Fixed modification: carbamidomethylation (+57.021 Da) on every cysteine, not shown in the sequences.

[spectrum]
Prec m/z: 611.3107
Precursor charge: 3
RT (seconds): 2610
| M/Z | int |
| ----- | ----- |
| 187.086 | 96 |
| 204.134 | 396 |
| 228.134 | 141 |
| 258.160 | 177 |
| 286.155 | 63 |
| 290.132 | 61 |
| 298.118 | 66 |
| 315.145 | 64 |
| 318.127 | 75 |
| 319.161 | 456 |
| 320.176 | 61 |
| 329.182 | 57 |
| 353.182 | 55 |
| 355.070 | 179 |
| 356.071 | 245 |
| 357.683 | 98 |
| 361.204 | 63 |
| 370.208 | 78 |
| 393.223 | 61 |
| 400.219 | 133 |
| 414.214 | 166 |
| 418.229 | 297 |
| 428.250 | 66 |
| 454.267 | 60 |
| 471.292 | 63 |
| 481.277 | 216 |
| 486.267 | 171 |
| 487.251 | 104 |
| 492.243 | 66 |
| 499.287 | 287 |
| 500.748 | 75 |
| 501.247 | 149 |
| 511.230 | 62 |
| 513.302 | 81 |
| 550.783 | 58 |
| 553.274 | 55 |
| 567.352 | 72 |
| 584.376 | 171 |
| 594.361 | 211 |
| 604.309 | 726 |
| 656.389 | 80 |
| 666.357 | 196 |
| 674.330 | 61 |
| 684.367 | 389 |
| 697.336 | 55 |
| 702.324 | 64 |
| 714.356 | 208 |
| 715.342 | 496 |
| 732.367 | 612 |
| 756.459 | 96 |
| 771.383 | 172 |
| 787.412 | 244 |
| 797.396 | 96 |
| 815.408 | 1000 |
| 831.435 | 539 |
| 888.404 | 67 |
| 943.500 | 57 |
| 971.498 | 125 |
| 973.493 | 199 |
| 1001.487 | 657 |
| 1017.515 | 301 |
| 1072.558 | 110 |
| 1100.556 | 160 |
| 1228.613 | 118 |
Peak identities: 204.134 y2, 228.134 internal-VQ, 258.160 internal-WV-28, 286.155 internal-WV, 290.132 internal-MW-28, 315.145 internal-QW, 318.127 internal-MW, 319.161 y3, 357.683 y6-18^2+, 400.219 y4-18, 414.214 internal-WVQ, 418.229 y4, 486.267 b4, 492.243 b8-18^2+, 500.748 y8-17^2+, 501.247 b8^2+, 550.783 b9^2+, 604.309 y5, 666.357 b6-18, 684.367 b6, 714.356 y6-18, 715.342 y6-17, 732.367 y6, 787.412 a7, 797.396 b7-18, 815.408 b7, 831.435 y7, 973.493 a8, 1001.487 b8, 1017.515 y8, 1072.558 a9, 1100.556 b9, 1228.613 b10
Best hit: LTRDPTMWVQWVDGK (prob. 0.99)
Mods: none
Elemental formula: C83H126N22O23S
Mass error: +0.9 ppm
Matched intensity: 73%
Bonds covered: 9 of 14
Taxon: Chaetomium thermophilum
Precursor neutral mass: 1830.910 Da
Residues the ladder does not order: L1-D4, P5-T6, G14-K15

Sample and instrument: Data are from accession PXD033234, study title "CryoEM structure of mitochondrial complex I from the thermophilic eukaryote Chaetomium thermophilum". The sample originates from Thermochaetoides thermophila. Sample conditions: material: purified mitochondrial complex I. Proteins were proteolysed with trypsin. Note that the data were acquired on Orbitrap Fusion Lumos with HCD fragmentation.